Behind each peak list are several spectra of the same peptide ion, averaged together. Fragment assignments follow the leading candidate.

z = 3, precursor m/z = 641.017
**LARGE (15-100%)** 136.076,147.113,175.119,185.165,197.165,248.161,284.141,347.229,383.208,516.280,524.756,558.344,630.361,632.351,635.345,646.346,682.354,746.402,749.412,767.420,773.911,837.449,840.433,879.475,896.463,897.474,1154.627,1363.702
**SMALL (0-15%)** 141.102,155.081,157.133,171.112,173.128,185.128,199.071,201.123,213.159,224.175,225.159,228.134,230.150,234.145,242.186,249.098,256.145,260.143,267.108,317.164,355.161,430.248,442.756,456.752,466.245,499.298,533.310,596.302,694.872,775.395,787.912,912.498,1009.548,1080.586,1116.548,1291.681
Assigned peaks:
y1	147.113
y2	248.161
y3	347.229
y4	533.310
y5	630.361
y6	767.420
y7	896.463
y8	1009.548
y9	1080.586
y12	1363.702
y12²⁺	682.354
y13²⁺	746.402
y15²⁺	840.433
b2	242.186
b4	430.248
b5	558.344
b9	912.498
b9²⁺	456.752
b11	1154.627
b12	1291.681
b12²⁺	646.346
b13²⁺	694.872
b14²⁺	787.912
b15²⁺	837.449
y2-H2O	230.150
y4-NH3	516.280
y6-H2O	749.412
b2-H2O	224.175
b2-NH3	225.159
b3-H2O²⁺	141.102
prec-NH3³⁺	635.345
internal PG	155.081
internal AI-CO	157.133
internal LG	171.112
internal VT-CO	173.128
internal AI	185.128
internal VT	201.123
internal EH-H2O	249.098
internal PW-CO	256.145
internal MK	260.143
internal EH	267.108
internal PW	284.141
internal GMK	317.164
internal PGEA	355.161
internal PWV	383.208
Best hit: KLGMKPGEAIEHPWVTK - confident
Modifications: none | Formula: C88H141N23O23S | Explained intensity: 75% | Backbone bonds with an ion: 12 of 16 | Source protein: Protein translocase subunit SecA (secA, P10408) | Residues whose order the peaks leave open: K1-L2, G3-M4, P6-E8

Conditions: Taxonomy: Escherichia coli. The fragments were produced by HCD.